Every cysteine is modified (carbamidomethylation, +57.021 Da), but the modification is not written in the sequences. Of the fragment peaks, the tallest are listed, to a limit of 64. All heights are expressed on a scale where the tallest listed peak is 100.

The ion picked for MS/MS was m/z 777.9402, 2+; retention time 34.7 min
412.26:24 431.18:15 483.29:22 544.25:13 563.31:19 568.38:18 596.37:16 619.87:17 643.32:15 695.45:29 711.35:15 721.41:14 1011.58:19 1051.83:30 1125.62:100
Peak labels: b12 (1125.62), b8 (695.45), b5 (412.26), b11 (1011.58), a7 (568.38), b7 (596.37), internal-MGQN (431.18)
Candidate: IGLAGLAVMGQNLALN
Reliability: 0.65
Could also be: something unlisted (confidence 0.35)
Neutral mass: 1553.866 Da

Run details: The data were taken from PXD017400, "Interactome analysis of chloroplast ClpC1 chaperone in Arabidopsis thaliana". The biological source of the sample is Arabidopsis thaliana. The sample: material: rosette leaf, StrepTactin affinity eluate. Proteins were subjected to digestion with trypsin. MS used: Q Exactive.